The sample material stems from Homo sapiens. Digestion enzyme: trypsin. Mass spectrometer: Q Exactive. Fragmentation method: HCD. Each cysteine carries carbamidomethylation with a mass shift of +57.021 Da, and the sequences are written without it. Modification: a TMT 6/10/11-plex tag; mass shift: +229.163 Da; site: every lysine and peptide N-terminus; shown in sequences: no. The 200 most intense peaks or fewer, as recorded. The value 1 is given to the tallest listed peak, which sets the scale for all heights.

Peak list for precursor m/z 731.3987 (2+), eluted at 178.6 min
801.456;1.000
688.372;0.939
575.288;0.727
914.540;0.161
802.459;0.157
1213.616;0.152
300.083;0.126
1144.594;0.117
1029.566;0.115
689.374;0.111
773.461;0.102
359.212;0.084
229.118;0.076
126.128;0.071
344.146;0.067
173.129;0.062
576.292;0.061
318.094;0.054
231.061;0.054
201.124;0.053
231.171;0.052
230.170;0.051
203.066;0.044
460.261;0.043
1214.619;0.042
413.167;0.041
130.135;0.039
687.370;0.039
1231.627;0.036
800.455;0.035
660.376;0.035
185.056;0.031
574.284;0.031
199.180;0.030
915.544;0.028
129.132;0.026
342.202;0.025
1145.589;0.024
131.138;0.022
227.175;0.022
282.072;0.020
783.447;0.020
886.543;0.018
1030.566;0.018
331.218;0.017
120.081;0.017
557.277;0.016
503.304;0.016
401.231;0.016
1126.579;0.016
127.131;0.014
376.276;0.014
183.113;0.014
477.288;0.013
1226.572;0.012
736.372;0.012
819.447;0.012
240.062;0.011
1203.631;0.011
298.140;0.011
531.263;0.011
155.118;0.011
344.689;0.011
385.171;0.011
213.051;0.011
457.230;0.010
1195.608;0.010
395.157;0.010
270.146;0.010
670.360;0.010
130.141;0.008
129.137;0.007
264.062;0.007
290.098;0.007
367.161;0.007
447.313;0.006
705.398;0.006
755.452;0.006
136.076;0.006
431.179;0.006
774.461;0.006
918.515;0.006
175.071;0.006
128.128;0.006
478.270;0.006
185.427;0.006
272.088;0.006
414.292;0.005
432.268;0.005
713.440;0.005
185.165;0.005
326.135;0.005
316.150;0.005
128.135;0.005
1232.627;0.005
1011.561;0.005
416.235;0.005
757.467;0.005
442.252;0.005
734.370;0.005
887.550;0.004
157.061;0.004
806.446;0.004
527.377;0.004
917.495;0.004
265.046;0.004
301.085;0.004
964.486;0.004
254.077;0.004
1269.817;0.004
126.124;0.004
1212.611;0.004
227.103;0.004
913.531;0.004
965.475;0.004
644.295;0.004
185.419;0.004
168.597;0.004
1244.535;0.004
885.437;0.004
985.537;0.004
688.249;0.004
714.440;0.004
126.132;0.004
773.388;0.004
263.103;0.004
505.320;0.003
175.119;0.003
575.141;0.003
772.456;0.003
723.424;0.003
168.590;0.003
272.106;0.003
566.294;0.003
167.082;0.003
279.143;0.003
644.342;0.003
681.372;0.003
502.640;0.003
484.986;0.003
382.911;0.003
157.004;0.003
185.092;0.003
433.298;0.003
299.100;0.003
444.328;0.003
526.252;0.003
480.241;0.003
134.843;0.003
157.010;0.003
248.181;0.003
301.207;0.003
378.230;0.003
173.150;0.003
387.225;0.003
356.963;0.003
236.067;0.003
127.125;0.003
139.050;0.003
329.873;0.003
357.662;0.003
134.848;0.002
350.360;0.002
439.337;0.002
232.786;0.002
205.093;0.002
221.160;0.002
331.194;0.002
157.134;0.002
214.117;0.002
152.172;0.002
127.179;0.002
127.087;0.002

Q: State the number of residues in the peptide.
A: Peptide length = 11 residues.

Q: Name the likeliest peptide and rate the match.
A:
1. ETDLLLDDSLV, confident

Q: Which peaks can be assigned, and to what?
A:
reporter 126.124
reporter 126.128
reporter 126.132
reporter 127.125
reporter 127.131
reporter 128.128
reporter 128.135
reporter 129.132
reporter 129.137
reporter 130.135
reporter 130.141
reporter 131.138
internal SL-CO 173.129
internal DS-CO 175.071
internal SL-H2O 183.113
internal DS-H2O 185.056
internal LL-CO 199.180
internal SL 201.124
internal DS 203.066
internal LL 227.175
internal DL 229.118
whole tag 230.170
internal DD 231.061
y2 231.171
internal DSL-H2O 298.140
internal DDS-H2O 300.083
internal DDS-H2O M+1 301.085
internal DSL 316.150
internal DDS 318.094
a1 331.218
internal DLL 342.202
internal LDD 344.146
b1 359.212
internal LDDS 431.179
a2 432.268
b2-H2O 442.252
internal LLDD 457.230
b2 460.261
b3-H2O 557.277
b3 575.288
b3 M+1 576.292
a4 660.376
b4-H2O 670.360
b4 688.372
b4 M+1 689.374
a5 773.461
a5 M+1 774.461
b5-H2O 783.447
b5 801.456
b5 M+1 802.459
a6 886.543
a6 M+1 887.550
b6 914.540
b6 M+1 915.544
b7-H2O 1011.561
b7 1029.566
b7 M+1 1030.566
b8-H2O 1126.579
b8 1144.594
b8 M+1 1145.589
a9 1203.631
b9-H2O 1213.616
b9-H2O M+1 1214.619
b9 1231.627
b9 M+1 1232.627

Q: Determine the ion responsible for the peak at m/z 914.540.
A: m/z 914.540: b6, the first 6 residues (ETDLLL), charge 1+.

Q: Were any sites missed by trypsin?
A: Zero.

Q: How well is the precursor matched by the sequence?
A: The theoretical value, m/z 731.3979, yields a relative error of +1.1 ppm.

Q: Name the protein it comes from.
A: Peroxiredoxin-5, mitochondrial (PRDX5, P30044), residues 160 to 170.